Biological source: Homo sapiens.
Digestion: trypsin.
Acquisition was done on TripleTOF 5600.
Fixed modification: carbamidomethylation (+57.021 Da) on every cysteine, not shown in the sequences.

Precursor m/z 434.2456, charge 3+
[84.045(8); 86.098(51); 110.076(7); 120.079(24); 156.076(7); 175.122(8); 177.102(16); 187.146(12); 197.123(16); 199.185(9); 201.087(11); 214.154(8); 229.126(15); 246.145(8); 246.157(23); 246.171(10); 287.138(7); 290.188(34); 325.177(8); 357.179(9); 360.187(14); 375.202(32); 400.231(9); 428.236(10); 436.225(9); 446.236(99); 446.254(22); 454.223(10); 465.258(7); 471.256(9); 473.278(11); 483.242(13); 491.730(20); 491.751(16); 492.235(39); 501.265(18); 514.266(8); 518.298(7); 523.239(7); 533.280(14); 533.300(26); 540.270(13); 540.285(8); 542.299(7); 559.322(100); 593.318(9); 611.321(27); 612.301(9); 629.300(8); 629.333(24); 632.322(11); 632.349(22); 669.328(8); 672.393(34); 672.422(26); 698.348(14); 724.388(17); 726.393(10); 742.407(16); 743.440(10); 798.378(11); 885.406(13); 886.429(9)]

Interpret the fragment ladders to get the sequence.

Neutral precursor mass: 1299.715 Da, from m/z 434.2456 at charge 3+.

Take water plus a proton (19.018) as the start and read the y series from the C-terminus:
y1 175.122: +156.104 = R
y2 246.157: +71.035 = A
y3 375.202: +129.045 = E
y4 446.236: +71.034 = A
y5 559.322: +113.086 = L/I
y6 672.393: +113.071 = L/I
y7 743.440: +71.047 = A
Gap between the last y ion and the whole peptide (MH+): 557.28 = a gap, left open

b series | from N-terminus | start H+ (1.007):
b? 471.256: +470.249 = a gap, left open
b? 629.333: +158.077 = a gap that could be A + S, or G + T
b? 742.407: +113.074 = L/I

b 471.256 plus y 743.440 differs from the neutral mass plus two protons by 87.03 = S

Combined: [470.249]SALLAEAR. These steps give only the mass of each gap. L stands for leucine or isoleucine, which have the same mass.

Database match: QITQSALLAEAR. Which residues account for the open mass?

QITQ weighs 470.249, for the gap of 470.249.
Peptide mass: 1299.715 Da (calculated).

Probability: 0.99
Annotated peaks:
84.045 → immonium E-18
86.098 → immonium L/I
175.122 → y1
201.087 → internal AE
214.154 → a2
229.126 → y2-17
246.157 → y2
287.138 → internal QSA
375.202 → y3
428.236 → precursor-18^3
446.236 → y4
454.223 → b4-17
471.256 → b4
540.285 → b5-18
542.299 → y5-17
559.322 → y5
611.321 → b6-18
612.301 → b6-17
629.333 → b6
672.393 → y6
724.388 → b7-18
742.407 → b7
743.440 → y7